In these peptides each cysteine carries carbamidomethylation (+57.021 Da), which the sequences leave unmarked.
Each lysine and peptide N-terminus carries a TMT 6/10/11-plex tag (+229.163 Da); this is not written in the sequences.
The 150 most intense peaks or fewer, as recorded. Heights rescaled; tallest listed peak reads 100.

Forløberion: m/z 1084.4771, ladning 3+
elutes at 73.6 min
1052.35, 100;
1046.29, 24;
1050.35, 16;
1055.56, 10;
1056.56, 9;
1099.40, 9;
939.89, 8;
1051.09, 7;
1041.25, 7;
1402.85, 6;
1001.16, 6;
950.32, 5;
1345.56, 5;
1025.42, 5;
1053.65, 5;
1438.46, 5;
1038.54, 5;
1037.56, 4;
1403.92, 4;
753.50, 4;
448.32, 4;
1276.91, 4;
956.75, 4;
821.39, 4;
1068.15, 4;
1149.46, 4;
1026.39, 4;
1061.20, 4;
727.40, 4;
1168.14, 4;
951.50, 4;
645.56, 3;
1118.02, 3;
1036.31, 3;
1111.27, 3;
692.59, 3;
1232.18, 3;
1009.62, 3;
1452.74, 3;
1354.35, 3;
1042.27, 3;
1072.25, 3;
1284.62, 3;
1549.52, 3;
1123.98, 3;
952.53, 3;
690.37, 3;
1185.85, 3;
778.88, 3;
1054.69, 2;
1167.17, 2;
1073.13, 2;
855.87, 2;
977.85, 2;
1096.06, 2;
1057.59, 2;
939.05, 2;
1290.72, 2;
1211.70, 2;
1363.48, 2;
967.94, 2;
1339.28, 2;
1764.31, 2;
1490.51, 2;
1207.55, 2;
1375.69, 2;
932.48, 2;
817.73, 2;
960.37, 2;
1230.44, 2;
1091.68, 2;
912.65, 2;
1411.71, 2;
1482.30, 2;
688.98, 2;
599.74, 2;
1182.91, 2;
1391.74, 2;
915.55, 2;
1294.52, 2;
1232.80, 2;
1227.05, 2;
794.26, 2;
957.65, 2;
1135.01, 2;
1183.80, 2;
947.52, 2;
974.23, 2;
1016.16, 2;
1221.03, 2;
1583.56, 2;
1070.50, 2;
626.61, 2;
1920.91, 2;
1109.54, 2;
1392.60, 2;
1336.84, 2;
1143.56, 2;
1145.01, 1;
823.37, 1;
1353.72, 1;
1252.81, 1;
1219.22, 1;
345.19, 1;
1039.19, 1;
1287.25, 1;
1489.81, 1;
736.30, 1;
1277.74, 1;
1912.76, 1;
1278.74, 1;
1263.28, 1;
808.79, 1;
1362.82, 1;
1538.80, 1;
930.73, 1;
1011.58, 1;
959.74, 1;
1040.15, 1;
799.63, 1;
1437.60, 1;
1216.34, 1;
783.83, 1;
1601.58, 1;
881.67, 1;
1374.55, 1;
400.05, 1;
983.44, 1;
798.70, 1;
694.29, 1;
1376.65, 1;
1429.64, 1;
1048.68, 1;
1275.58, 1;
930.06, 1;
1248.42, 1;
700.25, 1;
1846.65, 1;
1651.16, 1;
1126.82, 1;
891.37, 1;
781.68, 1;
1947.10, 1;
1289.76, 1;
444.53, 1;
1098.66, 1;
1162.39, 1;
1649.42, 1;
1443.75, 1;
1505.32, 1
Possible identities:
1) IQQQAGTVPHSQEEDS[+79.9663]QEEEEDVSSR | highly likely, 90%
2) IQQQAGTVPHS[+79.9663]QEEDSQEEEEDVSSR | less likely, 5%
Modifications: phosphorylation on S16
Error: -0.2 ppm
Intensity explained: 16%
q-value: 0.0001
From protein: Transmembrane protein 51 (Tmem51, Q99LG1)
Position in protein: 99-124
Protein's organism: Mus musculus
Neutral mass: 3250.409 Da
Stretches of unproven order: I1-Q4, A5-T7, P9-H10, S11-E18, E20-D22, V23-R26
Ions assigned (best match):
mz,ion
448.32,y4+
645.56,b10++
727.40,b4+
821.39,y7+
950.32,y8+
951.50,y8+ isotope
956.75,b7+
957.65,b7+ isotope
1037.56,b8-H2O+
1050.35,y17++ or y18-H3PO4++
1055.56,b8+
1099.40,y18++ or y19-H3PO4++
1167.17,b19-H3PO4++
1402.85,b22++

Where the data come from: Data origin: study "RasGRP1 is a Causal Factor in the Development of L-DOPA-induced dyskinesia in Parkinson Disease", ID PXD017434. Organism: Mus musculus. The study asks how striatal RasGRP1 contributes to L-DOPA-induced dyskinesia in a 6-hydroxydopamine lesioned mouse model of Parkinson disease. Striatum from wild type and RasGRP1 knockout mice treated with L-DOPA was analysed by TMT-labelled phosphoproteomics, with both genotypes multiplexed in each plex. Sample details: material: striatum; treatment: L-DOPA; extract: phosphopeptide enrichment (Fe-NTA). Enzyme used for proteolysis: trypsin. MS2 spectra: CID, acquired on Orbitrap Fusion. MS2 resolution: low (0.5 m/z tolerance).